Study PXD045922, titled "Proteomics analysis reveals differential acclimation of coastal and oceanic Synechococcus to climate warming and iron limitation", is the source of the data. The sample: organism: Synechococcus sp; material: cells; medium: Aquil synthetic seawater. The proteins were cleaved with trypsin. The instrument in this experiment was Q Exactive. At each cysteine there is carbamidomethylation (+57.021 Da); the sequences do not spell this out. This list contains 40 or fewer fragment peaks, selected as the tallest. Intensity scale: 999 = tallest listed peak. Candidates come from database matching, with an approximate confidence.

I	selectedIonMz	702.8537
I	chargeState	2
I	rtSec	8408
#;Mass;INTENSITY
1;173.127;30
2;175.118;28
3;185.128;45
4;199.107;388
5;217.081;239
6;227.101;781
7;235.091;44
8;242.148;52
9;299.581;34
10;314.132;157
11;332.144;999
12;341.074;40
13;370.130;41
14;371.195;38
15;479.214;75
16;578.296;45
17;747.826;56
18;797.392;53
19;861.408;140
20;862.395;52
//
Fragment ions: 235.091 -> y2, 332.144 -> y3, 479.214 -> y4, 185.128 -> b2, 371.195 -> b4, 217.081 -> y2-H2O, 314.132 -> y3-H2O, 199.107 -> internal-PE-CO, 227.101 -> internal-PE, 242.148 -> internal-IQ
Possible peptides: {"LAEGNSIQLFPES": "90%"}
Modifications: none
Backbone bonds with an ion: 5 of 12
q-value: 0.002
Order not fixed by the main ion series: L1-A2, E3-G4, N5-L9, E12-S13